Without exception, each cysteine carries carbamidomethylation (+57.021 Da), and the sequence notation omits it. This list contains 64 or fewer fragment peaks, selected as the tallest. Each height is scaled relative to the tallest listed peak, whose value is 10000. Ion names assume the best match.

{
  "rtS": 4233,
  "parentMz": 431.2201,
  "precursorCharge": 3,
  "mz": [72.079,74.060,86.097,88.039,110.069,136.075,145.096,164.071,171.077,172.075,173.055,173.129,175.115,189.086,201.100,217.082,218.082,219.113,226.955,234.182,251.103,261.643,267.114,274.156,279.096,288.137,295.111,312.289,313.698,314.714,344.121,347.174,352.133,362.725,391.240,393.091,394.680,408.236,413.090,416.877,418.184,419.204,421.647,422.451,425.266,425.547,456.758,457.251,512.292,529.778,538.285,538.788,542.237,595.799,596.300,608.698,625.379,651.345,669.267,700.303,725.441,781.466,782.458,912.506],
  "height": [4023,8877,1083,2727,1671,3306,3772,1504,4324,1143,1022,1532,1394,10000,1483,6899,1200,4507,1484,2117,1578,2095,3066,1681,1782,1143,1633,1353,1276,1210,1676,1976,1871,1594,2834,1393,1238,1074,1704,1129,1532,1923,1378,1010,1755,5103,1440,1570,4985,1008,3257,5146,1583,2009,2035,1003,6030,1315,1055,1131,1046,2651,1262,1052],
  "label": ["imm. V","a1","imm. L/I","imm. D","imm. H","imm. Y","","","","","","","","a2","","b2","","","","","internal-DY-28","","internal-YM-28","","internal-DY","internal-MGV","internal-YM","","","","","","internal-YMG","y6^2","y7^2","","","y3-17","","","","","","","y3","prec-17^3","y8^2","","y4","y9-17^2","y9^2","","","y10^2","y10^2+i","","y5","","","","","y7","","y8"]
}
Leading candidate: TDYMGVLSHLR, very strong
Modifications: none
Calculated mass: 1290.6391 Da
Error: -0.5 ppm
Explained intensity: 58%
From protein: DNA-directed RNA polymerase (rpoB'', I3R1G0)
Position in protein: 427-437
Residues whose order the peaks leave open: H9-R11

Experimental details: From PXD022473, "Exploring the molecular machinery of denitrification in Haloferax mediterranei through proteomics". Origin (species): Haloferax mediterranei ATCC 33500. The sample: strain: R-4 (ATCC 33500); material: membrane fraction (detergent micelles); genotype: wild type; treatment: anaerobic with 50 mM nitrate (denitrifying); time: 6 days anaerobic incubation; medium: 20% salt water with 0.5% yeast extract; extract: Triton X-100 solubilised membrane proteins; method: reversed-phase peptide LC, positive ESI QTOF, Auto MS/MS. Enzyme: trypsin. Fragmentation = CID.